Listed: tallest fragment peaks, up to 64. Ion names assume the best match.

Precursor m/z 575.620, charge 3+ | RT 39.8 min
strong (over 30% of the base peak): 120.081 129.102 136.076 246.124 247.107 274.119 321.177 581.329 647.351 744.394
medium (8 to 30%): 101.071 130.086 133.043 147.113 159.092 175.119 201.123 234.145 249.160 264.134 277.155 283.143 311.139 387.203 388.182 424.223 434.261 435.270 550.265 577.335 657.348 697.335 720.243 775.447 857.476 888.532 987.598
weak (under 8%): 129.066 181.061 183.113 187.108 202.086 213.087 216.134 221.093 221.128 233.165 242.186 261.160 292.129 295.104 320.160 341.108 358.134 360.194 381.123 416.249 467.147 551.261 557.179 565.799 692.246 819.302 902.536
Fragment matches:
  175.119 y1 +R
  435.270 y3 +FL
  647.351 y5 +PD
  775.447 y6 +K
  888.532 y7 +L
  987.598 y8 +V
  358.134 b4
  341.108 b4-NH3
  557.179 b6-H2O
  720.243 b7-H2O
  819.302 b8-H2O
  101.071 a1
  320.160 internal GYV
  381.123 internal C(+57.02)GY
  120.081 immonium F
  133.043 immonium C(cam)
  136.076 immonium Y
Candidate: QN(+0.98)GGC(+57.02)GYVLKPDFLR, probability 0.98
PTMs: deamidation on N2 and carbamidomethylation on C5; Explained intensity: 33%; Order not fixed by the main ion series: Q1-G4, C5-Y7, P11-D12, F13-L14
Looks chimeric with: QYIYFLSSK, charge 2, m/z 574.80; its peaks: y1 147.113, y2 234.145, b2 292.129, y3 321.177, y4 434.261, y5 581.329, y6 744.394, y7 857.476

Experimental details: Species: Homo sapiens. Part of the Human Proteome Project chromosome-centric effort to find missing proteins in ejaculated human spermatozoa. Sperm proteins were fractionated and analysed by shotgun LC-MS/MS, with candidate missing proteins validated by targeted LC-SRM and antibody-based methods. Sample conditions: material: ejaculated spermatozoa. The proteins had been digested by trypsin. MS2 fragmentation method: HCD.